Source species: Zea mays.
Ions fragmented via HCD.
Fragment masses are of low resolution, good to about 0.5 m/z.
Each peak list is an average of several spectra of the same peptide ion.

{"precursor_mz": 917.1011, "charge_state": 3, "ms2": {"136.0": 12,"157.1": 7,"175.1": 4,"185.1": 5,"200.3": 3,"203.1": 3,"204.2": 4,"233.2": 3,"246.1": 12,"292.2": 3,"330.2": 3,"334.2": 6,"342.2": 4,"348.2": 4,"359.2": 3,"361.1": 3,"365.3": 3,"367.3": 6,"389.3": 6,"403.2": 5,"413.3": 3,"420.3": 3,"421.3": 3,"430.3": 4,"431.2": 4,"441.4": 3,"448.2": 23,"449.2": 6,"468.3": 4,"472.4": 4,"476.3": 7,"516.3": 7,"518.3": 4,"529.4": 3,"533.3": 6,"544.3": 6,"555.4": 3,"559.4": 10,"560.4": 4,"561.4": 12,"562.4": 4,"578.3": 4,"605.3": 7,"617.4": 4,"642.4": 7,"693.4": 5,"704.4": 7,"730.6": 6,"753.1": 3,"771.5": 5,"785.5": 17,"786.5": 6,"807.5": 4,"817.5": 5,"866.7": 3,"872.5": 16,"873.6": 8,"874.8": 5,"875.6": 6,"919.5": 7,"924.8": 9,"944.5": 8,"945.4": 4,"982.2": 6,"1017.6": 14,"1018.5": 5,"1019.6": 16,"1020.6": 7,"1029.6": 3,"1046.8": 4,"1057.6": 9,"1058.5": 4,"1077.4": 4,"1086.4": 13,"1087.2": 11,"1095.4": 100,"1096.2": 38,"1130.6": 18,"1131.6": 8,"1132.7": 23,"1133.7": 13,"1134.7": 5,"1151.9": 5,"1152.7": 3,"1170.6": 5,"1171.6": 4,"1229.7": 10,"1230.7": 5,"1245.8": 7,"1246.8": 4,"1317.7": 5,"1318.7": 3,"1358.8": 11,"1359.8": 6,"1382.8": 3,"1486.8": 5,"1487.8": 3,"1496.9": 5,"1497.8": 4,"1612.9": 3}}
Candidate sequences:
- SDMNIPEDVHDNHILFSPESPLSR | secure
Modified residues: none
Calculated monoisotopic mass: 2748.2813 Da
Intensity explained: 47%
Residues whose order the peaks leave open: S1-D2, P6-E7, V9-D11, P18-E19, P21-R24
Peak identities: {"1095.4": "y19++", "448.2": "b4", "1132.7": "y10", "1130.6": "b20-H2O++", "785.5": "y7", "1019.6": "y9", "872.5": "y8", "1133.7": "y10 M+1", "561.4": "b5", "559.4": "y5", "924.8": "y16++", "873.6": "y8 M+1", "1020.6": "y9 M+1", "1245.8": "y11", "982.2": "y17++", "786.5": "y7 M+1", "449.2": "b4 M+1", "334.2": "b3", "544.3": "b5-NH3", "1496.9": "y13", "185.1": "b2-H2O", "431.2": "b4-NH3", "430.3": "b4-H2O", "472.4": "y4", "560.4": "y5 M+1", "1246.8": "y11 M+1", "1497.8": "y13 M+1", "562.4": "b5 M+1", "203.1": "b2", "1382.8": "y12", "420.3": "a4"}